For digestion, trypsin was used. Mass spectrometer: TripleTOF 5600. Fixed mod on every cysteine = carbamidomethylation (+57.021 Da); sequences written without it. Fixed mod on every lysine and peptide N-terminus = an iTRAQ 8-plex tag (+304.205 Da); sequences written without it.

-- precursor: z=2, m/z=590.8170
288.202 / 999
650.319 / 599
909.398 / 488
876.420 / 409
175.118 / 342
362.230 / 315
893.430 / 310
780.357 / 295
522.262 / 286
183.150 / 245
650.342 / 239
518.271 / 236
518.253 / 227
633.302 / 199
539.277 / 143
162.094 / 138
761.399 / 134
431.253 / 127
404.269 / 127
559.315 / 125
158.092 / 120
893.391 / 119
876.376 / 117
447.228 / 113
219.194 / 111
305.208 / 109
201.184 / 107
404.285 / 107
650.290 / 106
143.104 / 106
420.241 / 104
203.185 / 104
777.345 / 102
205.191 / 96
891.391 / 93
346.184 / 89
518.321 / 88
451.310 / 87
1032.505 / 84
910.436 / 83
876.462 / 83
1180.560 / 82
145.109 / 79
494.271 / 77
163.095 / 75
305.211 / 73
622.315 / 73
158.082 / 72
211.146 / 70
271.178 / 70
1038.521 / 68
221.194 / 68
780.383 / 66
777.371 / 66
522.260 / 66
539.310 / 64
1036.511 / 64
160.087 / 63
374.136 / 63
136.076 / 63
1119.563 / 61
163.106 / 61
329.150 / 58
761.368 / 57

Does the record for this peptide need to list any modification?
No, there is none to report.

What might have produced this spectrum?
VNMEDLR
Match confidence: very likely

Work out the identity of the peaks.
y1 at 175.12; y2 at 288.20; y6 at 777.35; b1 at 404.29; b2 at 518.32; b5 at 893.43; y1-NH3 at 158.09; y2-NH3 at 271.18; b4-NH3 at 761.37; tag ion at 305.21